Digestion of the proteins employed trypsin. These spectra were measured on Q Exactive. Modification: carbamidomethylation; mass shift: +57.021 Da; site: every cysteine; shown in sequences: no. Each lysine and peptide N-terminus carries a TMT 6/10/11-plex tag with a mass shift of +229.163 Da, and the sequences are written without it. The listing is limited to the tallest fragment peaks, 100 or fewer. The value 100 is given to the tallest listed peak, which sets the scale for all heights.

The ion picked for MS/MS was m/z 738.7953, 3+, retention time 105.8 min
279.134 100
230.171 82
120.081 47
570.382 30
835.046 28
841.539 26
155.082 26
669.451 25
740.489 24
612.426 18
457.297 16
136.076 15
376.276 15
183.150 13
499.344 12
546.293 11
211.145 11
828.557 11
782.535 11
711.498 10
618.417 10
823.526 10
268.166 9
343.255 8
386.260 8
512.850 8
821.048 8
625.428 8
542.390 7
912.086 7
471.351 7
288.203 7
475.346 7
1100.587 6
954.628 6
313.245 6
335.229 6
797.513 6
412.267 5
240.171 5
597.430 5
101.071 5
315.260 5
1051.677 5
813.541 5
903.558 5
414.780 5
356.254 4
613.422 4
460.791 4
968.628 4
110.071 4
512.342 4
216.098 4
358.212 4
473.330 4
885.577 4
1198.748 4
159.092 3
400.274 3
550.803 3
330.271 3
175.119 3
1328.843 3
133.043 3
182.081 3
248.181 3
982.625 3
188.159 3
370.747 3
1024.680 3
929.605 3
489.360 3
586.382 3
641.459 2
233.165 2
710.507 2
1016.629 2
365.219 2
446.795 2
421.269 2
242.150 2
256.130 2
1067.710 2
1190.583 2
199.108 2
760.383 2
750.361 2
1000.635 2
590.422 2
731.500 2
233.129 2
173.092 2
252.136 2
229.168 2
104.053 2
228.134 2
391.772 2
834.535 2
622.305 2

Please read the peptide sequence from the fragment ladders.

With a charge of 3+, the precursor at m/z 738.7953 amounts to 2213.364 Da as a neutral molecule.

y series, reading in from the C-terminus, initial value water plus a proton (19.018):
y1 182.081: +163.063 = Y
y2 279.134: +97.053 = P
y 546.293: +267.159 = an unassigned stretch
y 903.558: +357.265 = K(+229.16)
y 1016.629: +113.071 = L/I
Last y ion to whole peptide (MH+): 1197.74 = an unassigned stretch

b ladder (N-terminus first), start = proton (1.007):
b1 343.255: +342.248 = L/I with the terminal +229.16
b2 457.297: +114.042 = N
b3 570.382: +113.085 = L/I
b4 669.451: +99.069 = V
b5 740.489: +71.038 = A
b6 841.539: +101.050 = T
b8 1051.677: +210.138 = possibly L/I + P
b9 1198.748: +147.071 = F

Combined: LNLVAT{210.138}FLK{267.159}PY. These steps give only the mass of each gap. Each L may be isoleucine.

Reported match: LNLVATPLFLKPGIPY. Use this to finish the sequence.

210.138: PL, 210.137 by calculation
267.159: PGI, 267.158 by calculation
Calculated mass 2213.359 Da; observed 2213.364 Da.

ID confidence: secure
Peak annotations: {"F immonium": 120.081, "Y immonium": 136.076, "int(PG)": 155.082, "int(AT)": 173.092, "y1": 182.081, "int(PL-CO)": 183.150, "int(TP)": 199.108, "int(PL)": 211.145, "int(NL)": 228.134, "whole tag": 230.171, "int(PGI)": 268.166, "y2": 279.134, "a1": 315.260, "b1": 343.255, "int(PLF)": 358.212, "int(PGIP)": 365.219, "b2": 457.297, "int(LK)": 471.351, "int(KPG)": 512.342, "a3": 542.390, "y5": 546.293, "b3": 570.382, "int(FLK)": 618.417, "int(LKPG)": 625.428, "a4": 641.459, "b4": 669.451, "int(LFLK)": 731.500, "b5": 740.489, "a6": 813.541, "b6-H2O": 823.526, "int(PLFLK)": 828.557, "b11²⁺": 835.046, "b6": 841.539, "y6": 903.558, "b13²⁺": 912.086, "b14²⁺": 968.628, "y7": 1016.629, "b8": 1051.677, "b9": 1198.748}